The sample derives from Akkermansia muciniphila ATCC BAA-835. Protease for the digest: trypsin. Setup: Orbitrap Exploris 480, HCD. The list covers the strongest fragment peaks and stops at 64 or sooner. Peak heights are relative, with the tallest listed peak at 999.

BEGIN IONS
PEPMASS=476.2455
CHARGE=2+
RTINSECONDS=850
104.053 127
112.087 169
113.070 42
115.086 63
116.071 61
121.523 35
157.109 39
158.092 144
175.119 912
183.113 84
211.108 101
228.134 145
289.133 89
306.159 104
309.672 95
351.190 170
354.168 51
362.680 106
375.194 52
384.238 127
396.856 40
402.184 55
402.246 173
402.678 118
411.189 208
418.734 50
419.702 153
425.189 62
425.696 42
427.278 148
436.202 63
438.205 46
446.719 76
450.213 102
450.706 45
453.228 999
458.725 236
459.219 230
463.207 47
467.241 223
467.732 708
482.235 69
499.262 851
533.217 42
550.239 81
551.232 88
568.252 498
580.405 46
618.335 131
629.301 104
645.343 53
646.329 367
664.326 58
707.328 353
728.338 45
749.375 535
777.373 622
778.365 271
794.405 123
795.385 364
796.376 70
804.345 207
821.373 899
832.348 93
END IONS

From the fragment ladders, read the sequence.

Precursor record: m/z 476.2455 | charge 2+ | neutral mass 950.476 Da.

y-ion ladder, read starting at the C-terminus, from H2O plus a proton (19.018):
y1 175.119: +156.101 = R
y2 306.159: +131.040 = M
y3 453.228: +147.069 = F
y4 568.252: +115.024 = D
Intact peptide (MH+) less the final y ion: 383.23 = an unassigned stretch

Reading the b ions from the N-terminus, with a proton (1.007) as the start:
b2 228.134: +227.127 = a gap that could be A + R, or L/I + N, or Q + V
b3 384.238: +156.104 = R
b4 499.262: +115.024 = D
b5 646.329: +147.067 = F
b6 777.373: +131.044 = M
From the last b ion up to MH+ less water: 156.10 = R

The steps fix [gap 227.127]RDFMR, where a mass stands for residues that they leave open.

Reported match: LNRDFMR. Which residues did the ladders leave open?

LN accounts for the 227.127 gap (calc. 227.127).
The peptide's calculated mass is 950.476 Da.

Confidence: 99%
Marked peaks: M immonium at 104.053 | R-NH3 immonium at 112.087 | y1-H2O at 157.109 | y1-NH3 at 158.092 | y1 at 175.119 | b2-NH3 at 211.108 | b2 at 228.134 | y2-NH3 at 289.133 | y2 at 306.159 | y5-NH3(2+) at 354.168 | y5(2+) at 362.680 | b3 at 384.238 | y6-NH3(2+) at 411.189 | y6(2+) at 419.702 | y3-NH3 at 436.202 | y3 at 453.228 | p-H2O(2+) at 467.241 | p-NH3(2+) at 467.732 | b4-NH3 at 482.235 | b4 at 499.262 | y4-H2O at 550.239 | y4-NH3 at 551.232 | y4 at 568.252 | a5 at 618.335 | b5-NH3 at 629.301 | b5 at 646.329 | y5-NH3 at 707.328 | a6 at 749.375 | b6 at 777.373 | y6-NH3 at 821.373